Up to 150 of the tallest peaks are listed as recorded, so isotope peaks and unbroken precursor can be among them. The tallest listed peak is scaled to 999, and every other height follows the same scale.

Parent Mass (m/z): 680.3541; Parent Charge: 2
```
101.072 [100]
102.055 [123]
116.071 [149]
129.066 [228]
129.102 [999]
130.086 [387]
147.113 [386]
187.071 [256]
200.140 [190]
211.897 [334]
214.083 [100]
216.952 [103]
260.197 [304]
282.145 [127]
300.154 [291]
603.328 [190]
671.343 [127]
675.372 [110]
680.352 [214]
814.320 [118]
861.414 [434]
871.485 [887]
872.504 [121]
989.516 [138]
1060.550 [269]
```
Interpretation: EGIAKEEAE[Methyl]ELK, probability 0.40 or EGIAKEEAEE[Methyl]LK, probability 0.40 or something unlisted, probability 0.20
Positional isomers that this scan does not fully resolve.
Peak identities, taking the likeliest candidate: 129.10 (y_1-H2O+) | 861.41 (y_7+) | 130.09 (y_1-NH3+) | 147.11 (y_1+) | 260.20 (y_2+) | 300.15 (b_3+) | 1060.55 (y_9+) | 187.07 (b_2+) | 680.35 (p++) | 200.14 (int(AK)) | 603.33 (y_5+) | 989.52 (y_8+) | 282.15 (b_3-H2O+) | 671.34 (p-H2O++) | 102.06 (a_1+)

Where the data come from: Organism: Bacillus subtilis subsp. subtilis str. 168. Recorded for this sample: strain: 168. enzyme=trypsin. The measurements were made on Q Exactive.